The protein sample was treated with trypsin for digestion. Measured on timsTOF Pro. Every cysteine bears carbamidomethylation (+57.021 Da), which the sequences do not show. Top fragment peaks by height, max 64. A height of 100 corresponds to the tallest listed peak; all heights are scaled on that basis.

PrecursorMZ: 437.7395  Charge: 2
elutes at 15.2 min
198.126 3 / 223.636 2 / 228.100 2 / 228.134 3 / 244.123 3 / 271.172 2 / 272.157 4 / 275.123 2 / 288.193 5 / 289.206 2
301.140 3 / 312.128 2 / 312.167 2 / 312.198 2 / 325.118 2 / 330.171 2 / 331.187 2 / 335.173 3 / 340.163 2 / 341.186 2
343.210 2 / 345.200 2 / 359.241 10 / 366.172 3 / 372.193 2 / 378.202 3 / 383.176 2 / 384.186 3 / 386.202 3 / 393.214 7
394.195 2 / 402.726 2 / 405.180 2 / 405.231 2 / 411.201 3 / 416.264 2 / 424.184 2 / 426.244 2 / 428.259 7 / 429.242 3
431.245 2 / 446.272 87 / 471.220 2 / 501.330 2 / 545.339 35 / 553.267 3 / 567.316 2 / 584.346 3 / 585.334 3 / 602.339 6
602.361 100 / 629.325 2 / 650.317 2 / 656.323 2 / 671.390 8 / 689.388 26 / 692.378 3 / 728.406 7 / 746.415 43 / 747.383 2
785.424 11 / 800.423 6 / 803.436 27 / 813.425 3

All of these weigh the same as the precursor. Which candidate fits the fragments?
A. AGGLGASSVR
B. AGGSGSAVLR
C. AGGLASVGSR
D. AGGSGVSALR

Answer: D, AGGSGVSALR.

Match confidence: almost certain
Identified fragments:
y3 359.241
y4 446.272
y5 545.339
y6 602.361
y7 689.388
y7(2+) 345.200
y8 746.415
y9 803.436
y4-18 428.259
y4-17 429.242
y6-18 584.346
y6-17 585.334
y8-18 728.406
y9-18 785.424
y9-18(2+) 393.214
b5-18 312.128
b6-18 411.201